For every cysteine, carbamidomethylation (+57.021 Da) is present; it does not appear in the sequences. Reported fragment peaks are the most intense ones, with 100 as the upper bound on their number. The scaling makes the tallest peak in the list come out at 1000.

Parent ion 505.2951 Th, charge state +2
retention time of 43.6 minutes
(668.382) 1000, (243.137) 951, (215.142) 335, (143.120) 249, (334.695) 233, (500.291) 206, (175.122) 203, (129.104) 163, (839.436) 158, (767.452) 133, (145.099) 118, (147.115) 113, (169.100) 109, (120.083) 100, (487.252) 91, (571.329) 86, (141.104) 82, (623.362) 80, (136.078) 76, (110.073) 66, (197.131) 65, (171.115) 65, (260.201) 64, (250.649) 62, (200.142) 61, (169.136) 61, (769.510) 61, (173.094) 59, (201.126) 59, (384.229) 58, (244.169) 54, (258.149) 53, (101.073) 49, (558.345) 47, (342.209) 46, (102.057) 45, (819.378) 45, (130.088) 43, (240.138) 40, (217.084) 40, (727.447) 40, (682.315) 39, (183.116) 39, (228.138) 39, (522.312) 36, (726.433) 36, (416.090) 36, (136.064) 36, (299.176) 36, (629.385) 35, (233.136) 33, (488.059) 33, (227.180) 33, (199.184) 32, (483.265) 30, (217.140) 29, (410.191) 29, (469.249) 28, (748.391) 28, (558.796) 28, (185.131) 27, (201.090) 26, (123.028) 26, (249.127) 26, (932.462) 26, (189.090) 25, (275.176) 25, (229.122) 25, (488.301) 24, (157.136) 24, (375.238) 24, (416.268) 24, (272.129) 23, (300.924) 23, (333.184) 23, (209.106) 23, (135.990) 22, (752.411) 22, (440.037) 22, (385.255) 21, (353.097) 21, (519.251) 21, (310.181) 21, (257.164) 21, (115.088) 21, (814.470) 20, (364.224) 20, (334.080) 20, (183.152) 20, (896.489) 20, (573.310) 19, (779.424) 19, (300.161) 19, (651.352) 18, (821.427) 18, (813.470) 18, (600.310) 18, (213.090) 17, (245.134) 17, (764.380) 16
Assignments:
175.122	y1
500.291	y4
250.649	y4 2+
571.329	y5
668.382	y6
334.695	y6 2+
767.452	y7
384.229	y7 2+
896.489	y8
243.137	b2
342.209	b3
483.265	y4-NH3
651.352	y6-NH3
215.142	a2
141.104	internal PA-CO
169.100	internal PA
169.136	internal VP-CO
197.131	internal VP
201.126	internal EV-CO
229.122	internal EV
102.057	imm. E
ID: LEVPAPIDR - 0.99
Mods: none; Elemental formula: C45H76N12O14; Calculated mass: 1008.5604 Da; Cleavages seen: 6 of 8; Organism: Brochothrix thermosphacta; Precursor neutral mass: 1008.576 Da; Order not shown by the fragments: P6-D8
Looks chimeric with: TANIALIHYADGEK (3+, m/z 505.94): y1 147.115, b2 173.094, y3 333.184, y5 519.251, y6 682.315, y7 819.378, y8 932.462

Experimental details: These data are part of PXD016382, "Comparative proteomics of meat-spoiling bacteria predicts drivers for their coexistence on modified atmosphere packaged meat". Conditions of this sample: material: bacterial cells; medium: meat simulation medium; time: exponential growth phase. Digest: trypsin. Fragmentation: HCD; instrument: Q Exactive HF-X.